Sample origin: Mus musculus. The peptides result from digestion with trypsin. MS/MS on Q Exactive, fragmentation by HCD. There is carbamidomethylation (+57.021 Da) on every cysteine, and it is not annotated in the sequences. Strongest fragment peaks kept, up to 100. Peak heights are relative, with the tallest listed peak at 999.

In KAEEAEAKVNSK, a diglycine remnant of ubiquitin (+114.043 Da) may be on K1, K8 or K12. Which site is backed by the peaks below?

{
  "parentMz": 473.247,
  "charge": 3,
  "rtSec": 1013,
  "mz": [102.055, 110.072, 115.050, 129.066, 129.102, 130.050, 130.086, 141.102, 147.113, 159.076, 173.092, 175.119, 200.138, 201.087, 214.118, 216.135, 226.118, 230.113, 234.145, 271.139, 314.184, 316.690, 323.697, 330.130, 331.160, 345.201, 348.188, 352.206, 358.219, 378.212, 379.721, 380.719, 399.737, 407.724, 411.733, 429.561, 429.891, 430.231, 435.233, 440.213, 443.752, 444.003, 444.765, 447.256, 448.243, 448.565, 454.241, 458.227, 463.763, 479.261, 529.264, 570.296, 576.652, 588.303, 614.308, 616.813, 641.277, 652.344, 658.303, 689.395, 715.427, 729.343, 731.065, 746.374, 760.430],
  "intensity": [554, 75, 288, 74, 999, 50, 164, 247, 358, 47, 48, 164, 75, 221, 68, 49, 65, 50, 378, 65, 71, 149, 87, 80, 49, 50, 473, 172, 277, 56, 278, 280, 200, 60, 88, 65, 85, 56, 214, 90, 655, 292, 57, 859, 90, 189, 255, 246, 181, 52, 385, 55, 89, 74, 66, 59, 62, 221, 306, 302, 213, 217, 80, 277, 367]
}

Site = K8; peptide = KAEEAEAK[+114.0429]VNSK. Placement on K8 fits y1 at 147.113, y2 at 234.145 and y4 at 447.256; placement on K12 does not. b5 at 529.264, b6 at 658.303 and y6 at 760.430 will fit K8 but will not fit K1.

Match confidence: 99%
Assigned peaks: 147.113 y1, 234.145 y2, 348.188 y3, 447.256 y4, 689.395 y5, 345.201 y5++, 760.430 y6, 380.719 y6++, 200.138 b2, 458.227 b4, 529.264 b5, 658.303 b6, 729.343 b7, 129.102 y1-H2O, 130.086 y1-NH3, 216.135 y2-H2O, 331.160 y3-NH3, 430.231 y4-NH3, 440.213 b4-H2O, 641.277 b6-NH3, 330.130 internal-AEE, 102.055 imm E